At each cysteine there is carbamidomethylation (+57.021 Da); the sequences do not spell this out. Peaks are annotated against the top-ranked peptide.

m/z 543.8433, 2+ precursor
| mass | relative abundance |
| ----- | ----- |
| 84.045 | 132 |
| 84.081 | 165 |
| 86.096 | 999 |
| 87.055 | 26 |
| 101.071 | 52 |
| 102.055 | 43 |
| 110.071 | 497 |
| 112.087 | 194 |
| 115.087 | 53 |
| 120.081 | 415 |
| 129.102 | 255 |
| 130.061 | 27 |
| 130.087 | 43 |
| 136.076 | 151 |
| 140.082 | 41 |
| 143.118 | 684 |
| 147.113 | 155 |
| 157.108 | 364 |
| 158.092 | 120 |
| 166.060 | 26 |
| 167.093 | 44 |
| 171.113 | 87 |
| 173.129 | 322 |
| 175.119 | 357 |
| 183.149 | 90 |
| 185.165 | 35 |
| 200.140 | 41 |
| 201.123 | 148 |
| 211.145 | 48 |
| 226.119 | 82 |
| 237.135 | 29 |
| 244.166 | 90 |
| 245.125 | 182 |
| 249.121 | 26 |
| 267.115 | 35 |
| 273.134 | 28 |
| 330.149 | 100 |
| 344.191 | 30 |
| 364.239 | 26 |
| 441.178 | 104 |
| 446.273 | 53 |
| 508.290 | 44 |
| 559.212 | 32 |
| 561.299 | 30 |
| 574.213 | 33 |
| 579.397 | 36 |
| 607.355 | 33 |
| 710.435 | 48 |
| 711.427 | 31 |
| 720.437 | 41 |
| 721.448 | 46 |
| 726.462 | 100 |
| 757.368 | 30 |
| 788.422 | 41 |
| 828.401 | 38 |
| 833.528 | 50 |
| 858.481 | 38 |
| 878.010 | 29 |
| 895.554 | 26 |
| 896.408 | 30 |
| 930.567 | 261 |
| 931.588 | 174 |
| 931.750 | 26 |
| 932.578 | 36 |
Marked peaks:
y1 +R	175.119
y4 +FVS	508.290
y5 +V	607.355
y6 +I	720.437
y7 +L	833.528
y8 +P	930.567
b5	579.397
b6 +F	726.462
y1-H2O	157.108
y1-NH3	158.092
y2-NH3	245.125
y3-NH3	344.191
b2-NH3	237.135
b8-NH3	895.554
L/I immonium	86.096
R-NH3 immonium	112.087
F immonium	120.081
First choice: RPLIVFVSR [0.98]
PTMs: none
Chemical formula: C51H87N15O11
Backbone bonds with an ion: 7 of 8
Stretches of unproven order: V7-S8
Probably co-isolated: HYEEHFNLDLASR [z=3] - y4 446.273, b4 559.212, y5 561.299, y7 788.422

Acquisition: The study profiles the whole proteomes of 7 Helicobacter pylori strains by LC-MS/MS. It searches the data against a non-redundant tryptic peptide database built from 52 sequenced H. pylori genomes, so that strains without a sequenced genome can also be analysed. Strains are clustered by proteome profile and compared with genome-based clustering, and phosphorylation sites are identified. Experimental condition: organism: Helicobacter pylori. Cleaved with trypsin.